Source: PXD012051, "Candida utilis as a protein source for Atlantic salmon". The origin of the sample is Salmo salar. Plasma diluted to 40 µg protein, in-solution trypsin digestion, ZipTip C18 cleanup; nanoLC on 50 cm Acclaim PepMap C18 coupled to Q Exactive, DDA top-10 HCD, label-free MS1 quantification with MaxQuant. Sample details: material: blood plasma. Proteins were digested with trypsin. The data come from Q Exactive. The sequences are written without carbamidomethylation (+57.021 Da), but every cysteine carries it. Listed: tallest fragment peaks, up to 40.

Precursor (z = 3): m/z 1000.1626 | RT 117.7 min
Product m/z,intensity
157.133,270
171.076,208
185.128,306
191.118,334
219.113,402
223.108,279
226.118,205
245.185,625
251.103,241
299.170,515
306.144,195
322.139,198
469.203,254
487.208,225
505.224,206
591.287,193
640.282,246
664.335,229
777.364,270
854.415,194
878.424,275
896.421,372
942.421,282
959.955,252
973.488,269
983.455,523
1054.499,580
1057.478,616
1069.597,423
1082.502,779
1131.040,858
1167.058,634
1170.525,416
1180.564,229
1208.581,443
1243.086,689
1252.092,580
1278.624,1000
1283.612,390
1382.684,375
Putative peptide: FASPQLDHWPVPGGHQYTLEATSYALL - probable, 90%
Formula: C140H200N34O40
Theoretical neutral mass: 2997.4661 Da
Precursor error: -0.0 ppm
Share of listed intensity explained: 39%
Specificity: one end was not made by the enzyme
Matched peaks: [(191.118, "a(2)"), (219.113, "b(2)"), (245.185, "y(2)"), (306.144, "b(3)"), (322.139, "int SYA"), (591.287, "int PQLDH"), (640.282, "int PGGHQY"), (777.364, "int PQLDHW"), (896.421, "b(8)"), (1082.502, "b(9)"), (1131.040, "b(20)++"), (1252.092, "b(23)-NH3++"), (1278.624, "b(11)")]